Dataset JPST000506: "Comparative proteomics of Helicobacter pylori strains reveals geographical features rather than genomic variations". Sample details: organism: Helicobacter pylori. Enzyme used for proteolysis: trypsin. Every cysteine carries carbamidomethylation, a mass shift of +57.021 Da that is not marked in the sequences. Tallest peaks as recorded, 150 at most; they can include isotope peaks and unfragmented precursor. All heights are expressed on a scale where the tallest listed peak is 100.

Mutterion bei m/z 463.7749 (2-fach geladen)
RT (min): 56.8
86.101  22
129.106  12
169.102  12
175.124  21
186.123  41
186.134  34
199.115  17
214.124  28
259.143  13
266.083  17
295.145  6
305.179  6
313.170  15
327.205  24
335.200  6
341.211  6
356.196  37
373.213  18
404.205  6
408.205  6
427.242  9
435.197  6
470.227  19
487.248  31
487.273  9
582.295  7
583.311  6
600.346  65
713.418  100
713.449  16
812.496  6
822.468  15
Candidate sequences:
- NVLLNPTR, 98%
Modifications: none
Elemental formula: C40H71N13O12
Calculated monoisotopic mass: 925.5345 Da
Bonds covered: 4 of 7
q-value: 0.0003
Protein's organism: Helicobacter pylori
Order not fixed by the main ion series: L4-N5, P6-R8
Labelled peaks: 186.123 a2 | 259.143 y2-17 | 327.205 b3 | 356.196 y3-17 | 373.213 y3 | 470.227 y4-17 | 583.311 y5-17 | 600.346 y5 | 713.418 y6 | 812.496 y7